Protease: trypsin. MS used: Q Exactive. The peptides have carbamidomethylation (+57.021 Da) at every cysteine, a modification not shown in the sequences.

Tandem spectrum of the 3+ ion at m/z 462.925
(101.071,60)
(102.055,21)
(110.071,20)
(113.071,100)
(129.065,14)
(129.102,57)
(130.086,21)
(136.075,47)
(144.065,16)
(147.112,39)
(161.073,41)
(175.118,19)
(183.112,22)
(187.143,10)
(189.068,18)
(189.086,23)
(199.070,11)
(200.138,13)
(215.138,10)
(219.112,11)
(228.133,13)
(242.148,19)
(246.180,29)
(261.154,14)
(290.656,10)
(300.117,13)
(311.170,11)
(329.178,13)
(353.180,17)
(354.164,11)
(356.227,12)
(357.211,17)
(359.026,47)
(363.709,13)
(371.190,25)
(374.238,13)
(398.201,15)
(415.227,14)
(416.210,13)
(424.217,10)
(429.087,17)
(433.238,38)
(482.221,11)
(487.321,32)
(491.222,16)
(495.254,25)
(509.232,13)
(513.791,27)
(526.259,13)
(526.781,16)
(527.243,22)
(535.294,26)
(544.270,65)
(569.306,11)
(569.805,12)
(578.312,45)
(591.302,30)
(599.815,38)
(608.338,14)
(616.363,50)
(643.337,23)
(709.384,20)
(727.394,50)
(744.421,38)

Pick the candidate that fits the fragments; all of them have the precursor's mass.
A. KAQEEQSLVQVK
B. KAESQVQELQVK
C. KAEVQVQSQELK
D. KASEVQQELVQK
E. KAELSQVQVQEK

Option B. Match counts for b and y ions: 4 for A, 11 for B, 3 for C, 8 for D and 3 for E.

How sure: near certain
Fragment matches: {"b5": 544.270, "imm. Q": 101.071, "y1-H2O": 129.102, "y5": 616.363, "y6-NH3": 727.394, "y1": 147.112, "y6": 744.421, "y4": 487.321, "y2": 246.180, "QEL internal": 371.190, "b6": 643.337, "b2-NH3": 183.112, "b5-NH3": 527.243, "imm. E": 102.055, "y1-NH3": 130.086, "y3-NH3": 357.211, "QEL-H2O internal": 353.180, "b4-H2O": 398.201, "b4": 416.210, "b5-H2O": 526.259, "b2": 200.138, "y6-H2O^2+": 363.709, "b3": 329.178, "y3": 374.238, "y3-H2O": 356.227, "b3-H2O": 311.170}
Probably mixed in: DTTLAYNK/2 at m/z 463.23, with y2 261.154, y3 424.217, y4 495.254, y5 608.338, y6 709.384